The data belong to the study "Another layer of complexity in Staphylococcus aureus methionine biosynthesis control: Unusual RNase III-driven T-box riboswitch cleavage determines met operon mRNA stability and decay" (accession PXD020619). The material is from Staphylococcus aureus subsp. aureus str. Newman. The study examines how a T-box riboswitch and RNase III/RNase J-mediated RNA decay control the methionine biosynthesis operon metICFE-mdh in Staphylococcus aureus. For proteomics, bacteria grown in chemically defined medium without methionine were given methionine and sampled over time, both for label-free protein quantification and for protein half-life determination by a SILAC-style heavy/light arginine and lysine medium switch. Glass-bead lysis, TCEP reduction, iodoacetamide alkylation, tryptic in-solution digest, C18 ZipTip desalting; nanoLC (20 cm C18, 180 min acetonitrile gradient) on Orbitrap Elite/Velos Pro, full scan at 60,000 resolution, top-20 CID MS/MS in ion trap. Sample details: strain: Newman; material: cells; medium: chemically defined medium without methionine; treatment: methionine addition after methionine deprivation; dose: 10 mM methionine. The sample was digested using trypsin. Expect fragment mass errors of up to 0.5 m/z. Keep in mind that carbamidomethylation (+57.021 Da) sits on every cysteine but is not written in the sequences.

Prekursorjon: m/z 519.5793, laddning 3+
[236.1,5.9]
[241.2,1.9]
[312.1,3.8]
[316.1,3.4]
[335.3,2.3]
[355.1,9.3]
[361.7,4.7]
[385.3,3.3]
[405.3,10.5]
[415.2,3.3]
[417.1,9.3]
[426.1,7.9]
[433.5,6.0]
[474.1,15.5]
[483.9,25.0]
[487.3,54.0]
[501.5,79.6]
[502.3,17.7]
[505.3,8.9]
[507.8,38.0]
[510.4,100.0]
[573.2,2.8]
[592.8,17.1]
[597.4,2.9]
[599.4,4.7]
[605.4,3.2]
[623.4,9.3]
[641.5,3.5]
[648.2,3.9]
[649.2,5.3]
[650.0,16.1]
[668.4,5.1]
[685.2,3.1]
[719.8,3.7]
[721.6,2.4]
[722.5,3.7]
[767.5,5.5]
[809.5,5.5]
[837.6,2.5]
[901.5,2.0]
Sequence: EENFADEVK[Label:13C(6)15N(2)]GQM[Oxidation]K[Label:13C(6)15N(2)] (very high)
Chemical formula: C52[13C]12H101N13[15N]4O25S
Mass error: +0.1 ppm
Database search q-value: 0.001
From protein: Elongation factor Ts (tsf, A6QGF7)
Taxon: Staphylococcus aureus
Precursor neutral mass: 1555.716 Da
Order not fixed by the main ion series: F4-A5, D6-E7, G10-K13
Fragment ions:
[236.1,5.9] <unassigned>
[241.2,1.9] <b2-H2O>
[312.1,3.8] <unassigned>
[316.1,3.4] <unassigned>
[335.3,2.3] <unassigned>
[355.1,9.3] <b3-H2O>
[361.7,4.7] <y6²⁺>
[385.3,3.3] <unassigned>
[405.3,10.5] <unassigned>
[415.2,3.3] <unassigned>
[417.1,9.3] <unassigned>
[426.1,7.9] <unassigned>
[433.5,6.0] <unassigned>
[474.1,15.5] <unassigned>
[483.9,25.0] <y8²⁺>
[487.3,54.0] <y4>
[501.5,79.6] <unassigned>
[502.3,17.7] <unassigned>
[505.3,8.9] <unassigned>
[507.8,38.0] <unassigned>
[510.4,100.0] <y9-H2O²⁺>
[573.2,2.8] <b5-H2O>
[592.8,17.1] <y10²⁺>
[597.4,2.9] <unassigned>
[599.4,4.7] <unassigned>
[605.4,3.2] <y5-H2O>
[623.4,9.3] <y5>
[641.5,3.5] <unassigned>
[648.2,3.9] <unassigned>
[649.2,5.3] <unassigned>
[650.0,16.1] <y11²⁺>
[668.4,5.1] <unassigned>
[685.2,3.1] <unassigned>
[719.8,3.7] <unassigned>
[721.6,2.4] <unassigned>
[722.5,3.7] <y6>
[767.5,5.5] <unassigned>
[809.5,5.5] <unassigned>
[837.6,2.5] <unassigned>
[901.5,2.0] <unassigned>